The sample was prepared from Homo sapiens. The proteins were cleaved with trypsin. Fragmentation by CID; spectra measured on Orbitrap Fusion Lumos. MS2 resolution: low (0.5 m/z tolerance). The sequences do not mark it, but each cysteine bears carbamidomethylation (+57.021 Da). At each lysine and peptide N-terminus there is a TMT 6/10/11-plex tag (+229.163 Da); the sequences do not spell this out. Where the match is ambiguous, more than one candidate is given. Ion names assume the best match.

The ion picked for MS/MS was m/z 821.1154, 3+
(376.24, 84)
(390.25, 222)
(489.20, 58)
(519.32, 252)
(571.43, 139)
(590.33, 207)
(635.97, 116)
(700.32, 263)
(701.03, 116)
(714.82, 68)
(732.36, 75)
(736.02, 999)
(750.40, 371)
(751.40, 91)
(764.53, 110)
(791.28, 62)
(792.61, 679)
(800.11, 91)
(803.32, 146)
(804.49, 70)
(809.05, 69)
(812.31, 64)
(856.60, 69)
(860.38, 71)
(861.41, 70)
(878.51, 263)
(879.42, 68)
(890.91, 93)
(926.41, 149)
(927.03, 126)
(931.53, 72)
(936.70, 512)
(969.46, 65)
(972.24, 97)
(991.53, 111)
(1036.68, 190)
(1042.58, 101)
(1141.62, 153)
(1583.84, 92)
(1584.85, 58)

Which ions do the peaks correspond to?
{"736.02": "b11²⁺", "792.61": "b12²⁺", "936.70": "b14²⁺", "750.40": "y4", "878.51": "y5", "700.32": "b10²⁺", "519.32": "y2", "590.33": "y3", "1141.62": "b8", "571.43": "b8²⁺", "635.97": "b9²⁺", "991.53": "y6", "1042.58": "b7", "972.24": "b15²⁺", "1583.84": "b12", "751.40": "y4 iso1", "376.24": "y1", "732.36": "y4-H2O", "931.53": "y14²⁺", "860.38": "y5-H2O", "856.60": "b13²⁺", "879.42": "y5 iso1", "1584.85": "b12 iso1"}

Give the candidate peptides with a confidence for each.
ICPVETLVEEAIQCAE(+14.02)K
Confidence: high
Close rivals: nothing close